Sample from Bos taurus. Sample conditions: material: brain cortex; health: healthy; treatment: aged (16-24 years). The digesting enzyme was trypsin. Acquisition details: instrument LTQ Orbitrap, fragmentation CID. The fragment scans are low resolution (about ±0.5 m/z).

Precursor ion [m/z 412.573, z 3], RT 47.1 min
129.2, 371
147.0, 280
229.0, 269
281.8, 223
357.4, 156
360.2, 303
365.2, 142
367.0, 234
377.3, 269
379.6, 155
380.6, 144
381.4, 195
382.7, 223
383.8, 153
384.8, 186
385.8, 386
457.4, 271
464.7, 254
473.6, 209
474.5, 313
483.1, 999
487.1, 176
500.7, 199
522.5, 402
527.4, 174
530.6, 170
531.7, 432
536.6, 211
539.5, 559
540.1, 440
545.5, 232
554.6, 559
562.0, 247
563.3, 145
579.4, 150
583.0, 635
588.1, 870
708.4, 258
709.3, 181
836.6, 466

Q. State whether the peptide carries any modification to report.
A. No, there is none to report.

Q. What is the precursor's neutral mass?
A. A neutral mass of 1234.697 Da follows from (m/z − 1.00728) × 3.

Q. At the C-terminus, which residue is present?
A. That is lysine (K).

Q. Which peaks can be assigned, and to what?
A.
ion	m/z
y1 +K	147.0
y4 +EFV	522.5
y6 +GE	708.4
y7 +K	836.6
y8^2 +K	483.1
y9^2 +I	539.5
y9^3	360.2
y10^2 +S	583.0
b10^2	545.5
y1-H2O	129.2
y9-H2O^2	530.6
b9-H2O^2	487.1

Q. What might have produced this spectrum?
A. ASIKKGEEFVK
Certainty: near certain, 99%

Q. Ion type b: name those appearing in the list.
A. b10.

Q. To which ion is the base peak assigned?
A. m/z 483.1, ion y8^2, the last 8 residues (KKGEEFVK), charge 2+.